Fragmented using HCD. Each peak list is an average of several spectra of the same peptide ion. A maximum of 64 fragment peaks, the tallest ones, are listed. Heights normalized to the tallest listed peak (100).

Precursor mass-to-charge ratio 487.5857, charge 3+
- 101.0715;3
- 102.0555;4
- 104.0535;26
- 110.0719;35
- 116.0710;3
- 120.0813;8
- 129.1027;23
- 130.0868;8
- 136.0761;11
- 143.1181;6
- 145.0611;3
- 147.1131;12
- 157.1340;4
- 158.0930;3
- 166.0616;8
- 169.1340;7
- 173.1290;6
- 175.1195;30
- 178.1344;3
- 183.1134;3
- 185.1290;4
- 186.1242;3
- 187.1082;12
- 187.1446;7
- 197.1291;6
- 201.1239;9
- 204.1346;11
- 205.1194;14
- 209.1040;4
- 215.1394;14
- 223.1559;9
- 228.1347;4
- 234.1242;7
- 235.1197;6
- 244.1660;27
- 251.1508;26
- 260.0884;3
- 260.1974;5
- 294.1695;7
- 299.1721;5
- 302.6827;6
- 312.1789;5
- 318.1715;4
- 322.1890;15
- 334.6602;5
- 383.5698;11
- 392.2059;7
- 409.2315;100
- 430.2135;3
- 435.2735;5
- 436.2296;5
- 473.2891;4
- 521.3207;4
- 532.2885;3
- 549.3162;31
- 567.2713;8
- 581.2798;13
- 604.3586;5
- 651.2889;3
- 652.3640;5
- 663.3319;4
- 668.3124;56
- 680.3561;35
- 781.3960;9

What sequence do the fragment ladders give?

The precursor ion (m/z 487.5857, charge 3+) has a neutral mass of 1459.735 Da.

Reading the y ions from the C-terminus, with water plus a proton (19.018) as the start:
y1 175.1195: +156.1017 = R
y2 312.1789: +137.0594 = H
y3 409.2315: +97.0526 = P
y5 581.2798: +172.0483 = perhaps D + G (order unknown)
y6 668.3124: +87.0326 = S
y7 781.3960: +113.0836 = L/I
MH+ minus the last y ion: 679.35 = a stretch that the mass alone does not identify

Reading from the N-terminal end, the b series starts at a proton (1.007):
b2 251.1508: +250.1435 = perhaps H + L/I (order unknown)
b3 322.1890: +71.0382 = A
b4 435.2735: +113.0845 = L/I
b5 549.3162: +114.0427 = N
b6 680.3561: +131.0399 = M

The steps fix {250.1435}ALNMLS{172.0483}PHR, where a mass stands for residues that they leave open. Any L could be I.

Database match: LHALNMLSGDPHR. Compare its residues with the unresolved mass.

250.1435: LH, 250.143 by calculation
172.0483: GD, 172.048 by calculation
Calculated mass 1459.735 Da; observed 1459.735 Da.

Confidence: confident, 99%
Marked peaks:
104.0535  imm M
110.0719  imm H
145.0611  SG internal
157.1340  AL-CO internal
158.0930  y1-NH3+
173.1290  LS-CO internal
175.1195  y1+
183.1134  LS-H2O internal
185.1290  AL internal
201.1239  LS internal
205.1194  y3++
209.1040  HA internal
223.1559  a2+
228.1347  LN internal
235.1197  PH internal
251.1508  b2+
260.0884  SGD internal
294.1695  y2-H2O+
299.1721  ALN internal
312.1789  y2+
322.1890  b3+
334.6602  y6++
392.2059  y3-NH3+
409.2315  y3+
430.2135  ALNM internal
435.2735  b4+
436.2296  HALN internal
521.3207  a5+
532.2885  b5-NH3+
549.3162  b5+
581.2798  y5+
651.2889  y6-NH3+
652.3640  a6+
663.3319  b6-NH3+
668.3124  y6+
680.3561  b6+
781.3960  y7+